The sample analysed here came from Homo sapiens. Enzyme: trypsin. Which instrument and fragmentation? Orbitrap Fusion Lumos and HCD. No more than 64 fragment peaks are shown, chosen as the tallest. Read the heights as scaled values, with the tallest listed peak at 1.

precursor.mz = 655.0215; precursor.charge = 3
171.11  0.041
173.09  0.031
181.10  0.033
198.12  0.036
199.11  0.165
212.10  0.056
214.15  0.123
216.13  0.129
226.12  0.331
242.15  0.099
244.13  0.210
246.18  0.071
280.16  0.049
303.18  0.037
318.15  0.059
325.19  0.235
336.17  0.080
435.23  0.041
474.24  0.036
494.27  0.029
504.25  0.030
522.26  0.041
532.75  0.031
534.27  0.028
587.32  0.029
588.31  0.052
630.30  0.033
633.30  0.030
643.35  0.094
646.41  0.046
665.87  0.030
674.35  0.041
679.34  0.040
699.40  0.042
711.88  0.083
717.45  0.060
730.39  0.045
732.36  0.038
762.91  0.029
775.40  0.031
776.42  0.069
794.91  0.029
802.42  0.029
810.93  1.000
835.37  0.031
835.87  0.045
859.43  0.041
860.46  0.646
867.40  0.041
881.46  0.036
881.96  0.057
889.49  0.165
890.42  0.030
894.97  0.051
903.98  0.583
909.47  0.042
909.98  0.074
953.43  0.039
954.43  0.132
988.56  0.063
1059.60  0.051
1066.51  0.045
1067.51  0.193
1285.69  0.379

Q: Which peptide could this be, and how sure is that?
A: (+57.02)-VSVPTHPEAVGDASLTVVK (confidence 85%)

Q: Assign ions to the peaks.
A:
810.93 y16(2+)
860.46 y17(2+)
903.98 y18(2+)
1285.69 y13
226.12 b2-H2O
325.19 b3-H2O
244.13 b2
889.49 y9
199.11 int(PT)
216.13 a2
643.35 y13(2+)
711.88 y14(2+)
336.17 int(PTH)
246.18 y2
988.56 y10
717.45 y7
318.15 int(PTH-H2O)
894.97 y18-H2O(2+)
1059.60 y11
646.41 y6
435.23 int(VPTH)
171.11 int(AV)
859.43 b17(2+)
181.10 int(PT-H2O)
775.40 b7
633.30 int(PTHPEA)
802.42 y16-NH3(2+)

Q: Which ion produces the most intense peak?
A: Assignment for m/z 810.93: y16(2+), i.e. the last 16 residues (PTHPEAVGDASLTVVK), charge 2+.

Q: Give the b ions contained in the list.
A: b2, b7 and b17.